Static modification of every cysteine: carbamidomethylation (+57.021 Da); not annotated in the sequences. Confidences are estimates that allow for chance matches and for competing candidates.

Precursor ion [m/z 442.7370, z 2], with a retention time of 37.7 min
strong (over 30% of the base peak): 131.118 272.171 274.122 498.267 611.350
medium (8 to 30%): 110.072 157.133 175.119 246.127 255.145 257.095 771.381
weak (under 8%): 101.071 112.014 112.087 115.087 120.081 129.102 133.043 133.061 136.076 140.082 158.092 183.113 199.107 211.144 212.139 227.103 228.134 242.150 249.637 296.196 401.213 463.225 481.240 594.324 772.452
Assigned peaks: 112.09 -> Imm-R-NH3, 133.04 -> Imm-C(cam), 158.09 -> y1-NH3, 175.12 -> y1, 199.11 -> int. PE-CO, 211.14 -> int. IP, 227.10 -> int. PE, 246.13 -> a2, 249.64 -> y4 2+, 255.15 -> y2-NH3, 272.17 -> y2, 274.12 -> b2, 401.21 -> y3, 481.24 -> y4-NH3, 498.27 -> y4, 594.32 -> y5-NH3, 611.35 -> y5, 771.38 -> y6
Sequence: LCIPEPR (prob. 0.99)
Chemical formula: C38H65N11O11S
Precursor error: +1.0 ppm
Share of listed intensity explained: 73%
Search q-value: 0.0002
Source protein: NIL domain-containing protein (Synpcc7942_0917, Q31PS2)
Species: Synechococcus elongatus

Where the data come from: Taxonomy: Synechococcus elongatus PCC 7942 = FACHB-805. Conditions of this sample: strain: PCC 7942; material: isolated thylakoid membranes; genotype: wild type; medium: BG11; treatment: growth light (40 µmol photons m-2 s-1); time: 14 days. Digestion protease: trypsin. The data come from Q Exactive.